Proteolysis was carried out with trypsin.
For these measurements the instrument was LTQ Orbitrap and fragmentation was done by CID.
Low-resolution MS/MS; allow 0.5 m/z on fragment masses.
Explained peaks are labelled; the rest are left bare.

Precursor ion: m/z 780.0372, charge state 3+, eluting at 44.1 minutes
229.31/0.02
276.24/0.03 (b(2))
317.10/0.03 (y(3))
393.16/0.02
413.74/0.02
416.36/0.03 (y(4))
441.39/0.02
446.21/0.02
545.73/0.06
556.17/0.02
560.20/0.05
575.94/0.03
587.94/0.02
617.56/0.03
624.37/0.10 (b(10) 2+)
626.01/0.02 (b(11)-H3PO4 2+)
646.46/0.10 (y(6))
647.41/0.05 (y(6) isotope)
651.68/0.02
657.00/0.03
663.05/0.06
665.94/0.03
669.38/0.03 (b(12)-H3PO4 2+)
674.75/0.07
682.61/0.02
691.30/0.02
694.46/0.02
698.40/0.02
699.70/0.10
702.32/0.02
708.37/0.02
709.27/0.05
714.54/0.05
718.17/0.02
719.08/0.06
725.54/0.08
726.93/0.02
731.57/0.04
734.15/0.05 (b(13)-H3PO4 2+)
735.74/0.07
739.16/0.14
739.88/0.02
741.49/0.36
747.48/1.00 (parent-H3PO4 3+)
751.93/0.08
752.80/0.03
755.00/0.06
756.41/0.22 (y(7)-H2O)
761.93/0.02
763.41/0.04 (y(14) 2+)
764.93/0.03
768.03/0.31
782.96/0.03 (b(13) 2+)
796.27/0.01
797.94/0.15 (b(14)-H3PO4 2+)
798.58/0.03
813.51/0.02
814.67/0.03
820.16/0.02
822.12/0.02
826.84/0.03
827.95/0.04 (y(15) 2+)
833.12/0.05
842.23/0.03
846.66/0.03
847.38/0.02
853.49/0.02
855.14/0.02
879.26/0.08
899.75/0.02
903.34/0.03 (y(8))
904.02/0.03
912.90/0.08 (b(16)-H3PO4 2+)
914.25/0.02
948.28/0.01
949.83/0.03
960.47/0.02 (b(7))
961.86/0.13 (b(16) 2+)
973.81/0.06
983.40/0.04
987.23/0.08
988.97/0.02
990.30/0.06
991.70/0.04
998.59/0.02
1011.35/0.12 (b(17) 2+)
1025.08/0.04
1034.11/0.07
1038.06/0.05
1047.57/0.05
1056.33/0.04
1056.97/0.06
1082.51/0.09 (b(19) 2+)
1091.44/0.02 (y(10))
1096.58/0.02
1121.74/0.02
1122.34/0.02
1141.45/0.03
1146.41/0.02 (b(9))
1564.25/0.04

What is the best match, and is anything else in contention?
KFS[+79.9663]LKEFGETTSEQTEVAAR [firm, 99%]

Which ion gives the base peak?
m/z 747.48 corresponds to parent-H3PO4 3+, i.e. the whole peptide after loss of phosphoric acid.

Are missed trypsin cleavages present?
The chain stayed uncut after K1 and K5, which makes 2.

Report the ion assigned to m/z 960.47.
m/z 960.47 is assigned as b(7), that is, the first 7 residues (KFSLKEF), charge 1+.